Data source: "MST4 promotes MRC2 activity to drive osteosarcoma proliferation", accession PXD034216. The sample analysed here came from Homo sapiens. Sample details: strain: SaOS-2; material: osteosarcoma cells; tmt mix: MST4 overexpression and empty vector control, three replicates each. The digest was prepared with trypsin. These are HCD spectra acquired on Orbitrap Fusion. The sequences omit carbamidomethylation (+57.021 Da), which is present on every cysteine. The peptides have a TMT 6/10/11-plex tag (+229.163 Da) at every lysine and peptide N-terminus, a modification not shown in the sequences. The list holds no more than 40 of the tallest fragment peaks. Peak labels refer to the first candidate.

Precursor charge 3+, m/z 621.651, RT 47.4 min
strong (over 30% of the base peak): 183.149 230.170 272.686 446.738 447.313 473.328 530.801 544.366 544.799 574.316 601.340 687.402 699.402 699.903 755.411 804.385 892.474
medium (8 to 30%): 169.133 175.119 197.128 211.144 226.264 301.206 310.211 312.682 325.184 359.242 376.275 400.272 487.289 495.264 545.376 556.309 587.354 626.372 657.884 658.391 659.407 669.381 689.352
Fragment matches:
ion	m/z
y1	175.119
y3	359.242
y6	689.352
y7	804.385
b1	301.206
b2	487.289
b3	574.316
b4	687.402
b3-H2O	556.309
b4-H2O	669.381
a4	659.407
tag ion	230.170
Suggested sequence: AWSLVDSADNSEAIR
Reliability: 99%
Not ruled out: none
Modifications: only the fixed ones; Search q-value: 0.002; Taxon: Homo sapiens; Measured neutral mass: 1861.931 Da; Order not shown by the fragments: V5-A8, N10-E12, A13-I14